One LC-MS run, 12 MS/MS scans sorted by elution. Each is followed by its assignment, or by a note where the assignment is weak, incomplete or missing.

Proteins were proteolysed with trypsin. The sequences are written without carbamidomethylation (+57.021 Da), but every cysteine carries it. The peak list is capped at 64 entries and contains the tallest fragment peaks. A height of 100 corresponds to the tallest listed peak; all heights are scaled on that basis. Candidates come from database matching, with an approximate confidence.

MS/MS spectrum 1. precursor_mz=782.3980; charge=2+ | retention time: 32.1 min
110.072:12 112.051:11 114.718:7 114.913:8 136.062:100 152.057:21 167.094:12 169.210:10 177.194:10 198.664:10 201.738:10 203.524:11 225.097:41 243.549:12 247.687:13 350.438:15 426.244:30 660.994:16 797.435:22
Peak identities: 110.072 = Imm-H; 225.097 = b2; 426.244 = y4; 797.435 = y8
Peptide call: SHNDTIVAQATPPGR
P(correct): 0.60
Runners-up: something else [0.40]
Measured neutral mass: 1562.781 Da

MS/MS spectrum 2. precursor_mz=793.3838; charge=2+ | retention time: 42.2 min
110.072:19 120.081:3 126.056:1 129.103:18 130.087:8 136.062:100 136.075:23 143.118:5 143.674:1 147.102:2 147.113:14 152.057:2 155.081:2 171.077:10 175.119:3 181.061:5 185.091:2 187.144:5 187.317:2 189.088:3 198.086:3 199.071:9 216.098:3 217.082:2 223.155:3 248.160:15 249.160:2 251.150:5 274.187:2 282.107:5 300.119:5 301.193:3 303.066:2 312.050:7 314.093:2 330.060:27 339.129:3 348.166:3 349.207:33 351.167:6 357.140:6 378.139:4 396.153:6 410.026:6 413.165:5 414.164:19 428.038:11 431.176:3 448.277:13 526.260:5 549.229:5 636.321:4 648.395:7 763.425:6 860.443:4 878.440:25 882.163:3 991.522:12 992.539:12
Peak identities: 129.103 = y1-H2O; 130.087 = y1-NH3; 136.075 = Imm-Y; 147.113 = y1; 189.088 = a2; 198.086 = int TGG-H2O; 199.071 = b2-H2O; 216.098 = int TGG; 217.082 = b2; 248.160 = y2; 300.119 = b3-H2O; 349.207 = y3; 357.140 = b4-H2O; 414.164 = b5-H2O; 431.176 = int DDTV; 448.277 = y4; 648.395 = y6; 763.425 = y7; 860.443 = y8-H2O; 878.440 = y8; 991.522 = y9
Peptide call: ESTGGYIDDTVVTTK
P(correct): 0.99
Molecular formula: C67H108N16O28
Measured neutral mass: 1584.753 Da

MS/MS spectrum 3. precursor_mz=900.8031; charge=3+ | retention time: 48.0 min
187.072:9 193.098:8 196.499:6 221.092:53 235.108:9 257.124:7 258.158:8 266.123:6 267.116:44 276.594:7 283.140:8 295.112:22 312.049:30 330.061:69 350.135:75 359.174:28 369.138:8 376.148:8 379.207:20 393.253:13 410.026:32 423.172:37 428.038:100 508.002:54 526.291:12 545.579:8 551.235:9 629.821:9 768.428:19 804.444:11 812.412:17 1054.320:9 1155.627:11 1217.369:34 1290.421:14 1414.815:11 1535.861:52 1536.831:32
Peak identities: 267.116 = a2; 283.140 = int APN; 295.112 = b2; 359.174 = b3-CH4SO; 393.253 = y3; 423.172 = b3; 551.235 = b4; 768.428 = y14^2; 1535.861 = y14
Peptide call: M(ox)FQQEVTITAPNGLHTRPAAQFVK
P(correct): 0.60
Runners-up: something else [0.40]
Measured neutral mass: 2699.387 Da

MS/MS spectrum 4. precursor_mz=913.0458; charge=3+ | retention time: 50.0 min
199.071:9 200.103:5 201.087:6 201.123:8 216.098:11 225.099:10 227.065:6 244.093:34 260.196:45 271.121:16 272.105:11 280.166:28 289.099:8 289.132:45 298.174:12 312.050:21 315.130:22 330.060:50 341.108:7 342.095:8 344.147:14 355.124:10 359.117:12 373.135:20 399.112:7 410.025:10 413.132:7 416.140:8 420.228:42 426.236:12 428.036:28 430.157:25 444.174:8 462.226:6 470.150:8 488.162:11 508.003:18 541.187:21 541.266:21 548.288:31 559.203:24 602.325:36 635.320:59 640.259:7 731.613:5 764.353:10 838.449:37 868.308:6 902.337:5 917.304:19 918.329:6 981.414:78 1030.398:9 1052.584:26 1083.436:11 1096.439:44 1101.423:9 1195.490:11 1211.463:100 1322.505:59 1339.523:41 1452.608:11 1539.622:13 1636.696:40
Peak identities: 200.103 = int AQ; 201.087 = int AE; 201.123 = int SI; 216.098 = a3; 244.093 = b3; 260.196 = y2; 280.166 = int PSI-H2O; 289.132 = int CK; 298.174 = int PSI; 315.130 = int DAQ; 344.147 = int DDL; 355.124 = b4-H2O; 359.117 = int QDD; 373.135 = b4; 416.140 = int QDDG; 420.228 = y3; 426.236 = int PSIQ; 430.157 = int DAQD; 444.174 = int EDAQ; 470.150 = b5-H2O; 488.162 = b5; 541.187 = b6-H2O; 548.288 = y5; 559.203 = b6; 635.320 = y6; 764.353 = y7; 917.304 = b9; 981.414 = y9; 1030.398 = b10; 1083.436 = b11-H2O; 1096.439 = y10; 1101.423 = b11; 1211.463 = y11; 1322.505 = y12-NH3; 1339.523 = y12; 1452.608 = y13; 1539.622 = y14; 1636.696 = y15
Peptide call: DGAEDAQDDLAPSIQDDGCESGACKI
P(correct): 0.99
Molecular formula: C107H169N31O49S2
Measured neutral mass: 2736.116 Da

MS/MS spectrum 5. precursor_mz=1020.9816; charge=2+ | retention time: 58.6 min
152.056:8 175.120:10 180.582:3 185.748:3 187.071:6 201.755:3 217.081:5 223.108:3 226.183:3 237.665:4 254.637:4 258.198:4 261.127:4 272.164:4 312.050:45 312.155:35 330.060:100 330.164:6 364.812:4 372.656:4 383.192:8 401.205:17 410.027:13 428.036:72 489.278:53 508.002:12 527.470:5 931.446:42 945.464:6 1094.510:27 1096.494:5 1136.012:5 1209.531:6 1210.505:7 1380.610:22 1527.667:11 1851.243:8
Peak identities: 175.120 = y1; 217.081 = b2; 312.155 = b3-H2O; 330.164 = b3; 383.192 = b4-H2O; 401.205 = b4; 489.278 = y5; 931.446 = y9; 1094.510 = y10; 1209.531 = y11; 1380.610 = y13; 1527.667 = y14
Peptide call: ESLAIFGNDYPTEDGTGVR
P(correct): 0.99
Molecular formula: C88H133N23O33
Measured neutral mass: 2039.949 Da

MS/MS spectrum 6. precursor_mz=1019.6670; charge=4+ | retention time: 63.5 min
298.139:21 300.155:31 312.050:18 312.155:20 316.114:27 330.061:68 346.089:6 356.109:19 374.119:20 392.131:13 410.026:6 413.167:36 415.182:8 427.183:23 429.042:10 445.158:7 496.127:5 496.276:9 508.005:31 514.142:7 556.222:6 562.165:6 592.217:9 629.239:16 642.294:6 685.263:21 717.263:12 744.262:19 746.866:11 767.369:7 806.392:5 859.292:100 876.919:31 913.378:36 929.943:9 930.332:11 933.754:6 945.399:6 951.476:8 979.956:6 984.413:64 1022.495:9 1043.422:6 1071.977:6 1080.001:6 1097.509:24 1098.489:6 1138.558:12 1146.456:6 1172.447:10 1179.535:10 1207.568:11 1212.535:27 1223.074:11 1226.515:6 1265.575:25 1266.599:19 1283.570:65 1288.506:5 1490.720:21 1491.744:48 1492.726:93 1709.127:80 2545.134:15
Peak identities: 298.139 = int AEP; 300.155 = b3; 312.155 = int PVD; 316.114 = int EAD; 346.089 = int DDD; 374.119 = y3-H2O; 392.131 = y3; 413.167 = int PEAD; 415.182 = int DAID; 427.183 = int PVDD; 445.158 = int AEDE; 496.276 = b5; 592.217 = y5; 629.239 = int PEADTD; 984.413 = b9; 1097.509 = b10; 1212.535 = b11; 1265.575 = b12-H2O; 1283.570 = b12
Peptide call: VAEPVDDEELDAIDGSAAEGDDDIAPEADTDDDIAEDEE
P(correct): 0.60
Runners-up: something else [0.40]
Measured neutral mass: 4074.639 Da

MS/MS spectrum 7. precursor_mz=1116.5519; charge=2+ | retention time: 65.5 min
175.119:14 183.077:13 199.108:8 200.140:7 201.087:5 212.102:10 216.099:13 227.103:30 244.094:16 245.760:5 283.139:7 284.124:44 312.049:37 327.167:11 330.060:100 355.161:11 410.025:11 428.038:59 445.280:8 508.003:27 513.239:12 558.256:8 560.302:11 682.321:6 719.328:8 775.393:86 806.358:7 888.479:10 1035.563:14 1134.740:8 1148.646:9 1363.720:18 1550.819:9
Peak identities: 183.077 = b2-H2O; 200.140 = y2-H2O; 201.087 = b2; 284.124 = int PEG; 355.161 = int GAPE; 445.280 = y4; 560.302 = y5; 775.393 = y7; 888.479 = y8; 1363.720 = y12
Peptide call: EAGAPEGAWTNLFISQDQVAK
P(correct): 0.90
Molecular formula: C99H150N26O33
Measured neutral mass: 2231.089 Da

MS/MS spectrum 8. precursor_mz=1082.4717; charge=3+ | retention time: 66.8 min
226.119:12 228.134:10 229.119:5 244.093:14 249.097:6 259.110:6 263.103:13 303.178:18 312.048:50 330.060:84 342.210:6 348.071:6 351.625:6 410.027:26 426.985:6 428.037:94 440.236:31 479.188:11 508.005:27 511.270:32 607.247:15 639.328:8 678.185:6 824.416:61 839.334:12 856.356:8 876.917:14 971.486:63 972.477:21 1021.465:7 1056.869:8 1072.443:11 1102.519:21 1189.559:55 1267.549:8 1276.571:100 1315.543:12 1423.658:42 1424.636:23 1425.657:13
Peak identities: 229.119 = int DI; 244.093 = int QD; 263.103 = int DF; 303.178 = y2; 440.236 = y3; 479.188 = b4-NH3; 511.270 = y4; 607.247 = b5-NH3; 639.328 = y5; 824.416 = y7; 856.356 = b7-H2O; 971.486 = y8; 1072.443 = b18^2; 1102.519 = y9; 1189.559 = y10; 1276.571 = y11; 1315.543 = b11-NH3; 1423.658 = y12
Peptide call: QTHEQSYSQQDFDDIFSSMFGQQAHQR
P(correct): 0.90
Molecular formula: C138H197N41O49S
Measured neutral mass: 3244.393 Da

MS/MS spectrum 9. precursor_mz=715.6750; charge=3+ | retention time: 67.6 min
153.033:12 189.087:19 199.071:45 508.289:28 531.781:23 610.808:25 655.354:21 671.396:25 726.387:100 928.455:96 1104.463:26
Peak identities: 189.087 = a2; 199.071 = b2-H2O; 508.289 = y4; 655.354 = y5; 726.387 = y6; 928.455 = y8; 1104.463 = b10
Peptide call: DTETSERLDGLSDAFSVFR
P(correct): 0.90
Molecular formula: C91H141N25O35
Measured neutral mass: 2144.003 Da

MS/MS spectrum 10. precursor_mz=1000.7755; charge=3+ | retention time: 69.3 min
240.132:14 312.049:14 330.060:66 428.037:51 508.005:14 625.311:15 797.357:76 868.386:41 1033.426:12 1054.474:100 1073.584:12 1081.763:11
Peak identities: 625.311 = y4; 797.357 = y6; 868.386 = y7; 1054.474 = y8
Peptide call: TGDDNINWENNDTTGSLVWAGDTYWR
P(correct): 0.60
Runners-up: something else [0.40]
Measured neutral mass: 2999.305 Da

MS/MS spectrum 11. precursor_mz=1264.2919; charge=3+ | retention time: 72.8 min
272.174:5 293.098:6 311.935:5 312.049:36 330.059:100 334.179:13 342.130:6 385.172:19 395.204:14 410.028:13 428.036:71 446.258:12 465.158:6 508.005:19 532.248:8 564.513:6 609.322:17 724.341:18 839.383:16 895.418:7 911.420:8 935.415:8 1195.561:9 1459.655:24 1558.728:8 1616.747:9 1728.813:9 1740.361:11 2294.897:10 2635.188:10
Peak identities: 342.130 = int PDE; 385.172 = int PTAD; 446.258 = y4; 609.322 = y5; 724.341 = y6; 839.383 = y7; 1195.561 = y10; 1459.655 = y12; 1558.728 = y13; 1728.813 = y15
Peptide call: KLPTADLEDDRPSLPDEVALGVTYENIDDYLEGK
P(correct): 0.60
Runners-up: something else [0.40]
Measured neutral mass: 3789.854 Da

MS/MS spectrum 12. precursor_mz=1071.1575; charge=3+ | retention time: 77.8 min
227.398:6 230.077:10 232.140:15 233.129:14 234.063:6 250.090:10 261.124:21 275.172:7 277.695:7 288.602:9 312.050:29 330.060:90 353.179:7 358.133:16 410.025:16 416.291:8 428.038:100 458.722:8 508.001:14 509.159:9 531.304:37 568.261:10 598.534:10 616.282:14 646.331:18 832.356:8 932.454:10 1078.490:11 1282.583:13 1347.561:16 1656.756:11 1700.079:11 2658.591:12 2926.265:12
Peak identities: 230.077 = b2; 232.140 = y2; 358.133 = b3; 531.304 = y4; 646.331 = y5; 1078.490 = y9-CH4SO; 1282.583 = y11-CH4SO
Peptide call: NDQLGAGAFGGYQVNPYLGFEM(ox)GYDWLGR
P(correct): 0.60
Runners-up: something else [0.40]
Measured neutral mass: 3210.451 Da